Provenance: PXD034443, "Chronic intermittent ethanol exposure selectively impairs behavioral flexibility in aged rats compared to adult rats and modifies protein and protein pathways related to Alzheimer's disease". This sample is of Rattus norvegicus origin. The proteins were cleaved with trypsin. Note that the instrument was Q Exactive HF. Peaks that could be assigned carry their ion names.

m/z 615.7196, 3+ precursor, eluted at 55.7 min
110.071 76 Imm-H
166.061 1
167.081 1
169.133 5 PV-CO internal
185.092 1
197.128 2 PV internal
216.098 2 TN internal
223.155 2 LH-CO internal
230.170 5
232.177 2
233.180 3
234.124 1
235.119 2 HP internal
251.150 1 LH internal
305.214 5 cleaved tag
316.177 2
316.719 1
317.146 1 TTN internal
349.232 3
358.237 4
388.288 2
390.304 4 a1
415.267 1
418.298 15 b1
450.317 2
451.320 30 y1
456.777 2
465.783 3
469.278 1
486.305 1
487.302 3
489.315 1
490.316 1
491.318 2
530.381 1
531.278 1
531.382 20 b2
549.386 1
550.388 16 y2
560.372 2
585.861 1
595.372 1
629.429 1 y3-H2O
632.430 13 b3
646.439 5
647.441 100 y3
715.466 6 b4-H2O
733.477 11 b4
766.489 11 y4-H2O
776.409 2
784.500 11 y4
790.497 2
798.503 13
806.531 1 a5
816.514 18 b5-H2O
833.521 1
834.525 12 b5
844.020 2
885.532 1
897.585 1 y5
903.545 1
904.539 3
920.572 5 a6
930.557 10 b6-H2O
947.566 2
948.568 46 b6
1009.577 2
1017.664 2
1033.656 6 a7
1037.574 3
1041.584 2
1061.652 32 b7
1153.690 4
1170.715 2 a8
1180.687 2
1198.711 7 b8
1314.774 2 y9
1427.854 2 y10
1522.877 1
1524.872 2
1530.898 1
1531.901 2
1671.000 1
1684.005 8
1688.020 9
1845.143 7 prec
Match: (+304.21)-IITTTNLHPVK(+304.21) (prob. 99%)
PTMs: a TMTpro tag on the N-terminus and a TMTpro tag on K11
Formula: C72[13C]14H147N17[15N]4O22
Theoretical neutral mass: 1844.1381 Da
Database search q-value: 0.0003
From protein: Ankyrin repeat and MYND domain containing 2 (Ankmy2, A0ABK0LW01)
Taxon: Rattus norvegicus
Residues the ladder does not order: none